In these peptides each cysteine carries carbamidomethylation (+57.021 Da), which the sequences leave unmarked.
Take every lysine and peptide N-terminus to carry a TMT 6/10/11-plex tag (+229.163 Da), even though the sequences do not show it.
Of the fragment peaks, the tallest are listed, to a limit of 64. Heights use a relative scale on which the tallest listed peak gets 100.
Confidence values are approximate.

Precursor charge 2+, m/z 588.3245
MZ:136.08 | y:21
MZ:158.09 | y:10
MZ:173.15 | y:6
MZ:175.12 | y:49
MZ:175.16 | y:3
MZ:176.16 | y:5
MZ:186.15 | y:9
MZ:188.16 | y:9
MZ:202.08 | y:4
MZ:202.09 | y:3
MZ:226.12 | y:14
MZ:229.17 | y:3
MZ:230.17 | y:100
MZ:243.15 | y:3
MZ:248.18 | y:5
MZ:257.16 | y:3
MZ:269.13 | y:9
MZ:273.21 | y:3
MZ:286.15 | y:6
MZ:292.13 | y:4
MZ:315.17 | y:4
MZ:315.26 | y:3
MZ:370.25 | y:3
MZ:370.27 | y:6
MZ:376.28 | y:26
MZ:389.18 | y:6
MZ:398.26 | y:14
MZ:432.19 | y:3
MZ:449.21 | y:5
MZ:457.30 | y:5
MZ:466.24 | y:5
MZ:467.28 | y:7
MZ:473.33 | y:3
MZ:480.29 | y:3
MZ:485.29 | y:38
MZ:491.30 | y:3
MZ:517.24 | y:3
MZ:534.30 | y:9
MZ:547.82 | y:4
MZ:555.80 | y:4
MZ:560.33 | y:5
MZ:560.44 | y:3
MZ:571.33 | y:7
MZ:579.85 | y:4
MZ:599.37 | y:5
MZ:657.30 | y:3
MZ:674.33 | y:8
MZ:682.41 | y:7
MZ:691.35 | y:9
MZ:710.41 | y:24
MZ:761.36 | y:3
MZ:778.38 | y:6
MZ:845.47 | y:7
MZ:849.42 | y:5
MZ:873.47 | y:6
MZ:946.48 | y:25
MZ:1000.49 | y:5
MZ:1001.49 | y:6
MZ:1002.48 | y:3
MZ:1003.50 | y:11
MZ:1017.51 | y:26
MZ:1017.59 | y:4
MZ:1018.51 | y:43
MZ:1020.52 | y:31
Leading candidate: PASPQYQR [0.99]
Chemical formula: C49[13C]4H83N14[15N]O15 | Calculated monoisotopic mass: 1174.6298 Da | Matched intensity: 52% | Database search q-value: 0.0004 | Protein's organism: Mus musculus
Peaks accounted for: 175.12 (y1), 466.24 (y3), 691.35 (y5), 778.38 (y6), 849.42 (y7), 398.26 (b2), 485.29 (b3), 710.41 (b5), 873.47 (b6), 158.09 (y1-NH3), 286.15 (y2-NH3), 449.21 (y3-NH3), 674.33 (y5-NH3), 761.36 (y6-NH3), 467.28 (b3-H2O), 370.27 (a2), 457.30 (a3), 682.41 (a5), 845.47 (a6), 389.18 (PQY internal), 517.24 (PQYQ internal), 136.08 (immonium Y), 230.17 (whole tag)

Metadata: The sample comes from Mus musculus. Sample conditions: material: spinal cord, Triton X-100 insoluble fraction; extract: 0.5% Triton X-100 insoluble fraction. Proteins were subjected to digestion with trypsin. Tandem mass spectra were obtained on Orbitrap Fusion Lumos.